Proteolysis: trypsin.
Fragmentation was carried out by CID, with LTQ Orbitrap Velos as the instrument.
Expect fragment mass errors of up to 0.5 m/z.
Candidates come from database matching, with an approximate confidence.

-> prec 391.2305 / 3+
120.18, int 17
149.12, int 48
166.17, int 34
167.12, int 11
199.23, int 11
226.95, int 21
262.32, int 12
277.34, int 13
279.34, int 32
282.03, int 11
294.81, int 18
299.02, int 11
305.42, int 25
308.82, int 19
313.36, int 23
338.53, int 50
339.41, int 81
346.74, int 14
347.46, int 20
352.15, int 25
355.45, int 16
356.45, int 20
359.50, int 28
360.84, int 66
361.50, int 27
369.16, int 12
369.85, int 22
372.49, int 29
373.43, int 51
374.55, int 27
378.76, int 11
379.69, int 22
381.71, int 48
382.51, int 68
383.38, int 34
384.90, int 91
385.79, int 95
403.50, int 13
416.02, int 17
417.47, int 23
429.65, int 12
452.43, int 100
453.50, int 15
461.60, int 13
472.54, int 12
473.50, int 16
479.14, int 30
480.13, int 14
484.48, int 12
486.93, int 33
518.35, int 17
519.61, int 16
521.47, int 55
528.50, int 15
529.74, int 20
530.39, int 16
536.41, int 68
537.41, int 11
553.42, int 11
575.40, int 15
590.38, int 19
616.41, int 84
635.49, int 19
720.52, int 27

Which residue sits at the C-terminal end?
Residue: lysine (K).

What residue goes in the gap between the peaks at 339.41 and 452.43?
A residue mass of 113.08, that of leucine or isoleucine (L/I), matches the observed gap of 113.02.

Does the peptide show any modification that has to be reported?
Yes; a heavy SILAC label on K10.

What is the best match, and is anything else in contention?
1) LLHDLQIGEK(+6)	strong

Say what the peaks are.
199.23 -> a2; 339.41 -> y3; 347.46 -> y6²⁺; 360.84 -> b6²⁺; 417.47 -> b7²⁺; 452.43 -> y4; 453.50 -> y4+i; 473.50 -> y8²⁺; 720.52 -> b6

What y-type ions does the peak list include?
y3, y4, y6 and y8.